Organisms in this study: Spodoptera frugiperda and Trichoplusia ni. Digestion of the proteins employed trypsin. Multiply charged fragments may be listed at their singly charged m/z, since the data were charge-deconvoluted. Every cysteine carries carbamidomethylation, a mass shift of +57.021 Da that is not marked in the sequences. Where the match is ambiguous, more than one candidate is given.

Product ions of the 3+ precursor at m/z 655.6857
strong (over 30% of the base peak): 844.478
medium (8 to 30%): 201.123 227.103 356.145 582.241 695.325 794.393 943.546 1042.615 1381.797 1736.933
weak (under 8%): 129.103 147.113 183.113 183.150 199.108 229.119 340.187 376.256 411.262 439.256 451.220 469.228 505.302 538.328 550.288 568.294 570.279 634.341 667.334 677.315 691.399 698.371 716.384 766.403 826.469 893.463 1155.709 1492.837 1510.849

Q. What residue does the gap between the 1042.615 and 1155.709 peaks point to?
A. Subtraction gives 113.094, which matches the residue mass of leucine or isoleucine (L/I) (113.084).

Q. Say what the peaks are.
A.
129.10 → y1-18
147.11 → y1
199.11 → internal PE-28
201.12 → a2
227.10 → internal PE
229.12 → b2
340.19 → internal LPE
356.15 → internal PEE
376.26 → y3
439.26 → internal PEIV
469.23 → internal LPEE
505.30 → y4
538.33 → internal PEIVV
570.28 → internal PIEET
582.24 → internal PEEPE
634.34 → y5
691.40 → y12^2
695.33 → internal PEEPEI
698.37 → internal PIEETK
826.47 → y7-18
844.48 → y7
943.55 → y8
1042.62 → y9
1155.71 → y10
1381.80 → y12
1492.84 → y13-18
1510.85 → y13
1736.93 → y15

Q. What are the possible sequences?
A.
  DLPEEPEIVVPIEETKK | 0.99

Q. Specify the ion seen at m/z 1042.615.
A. m/z 1042.615, ion y9, the last 9 residues (VVPIEETKK), charge 1+.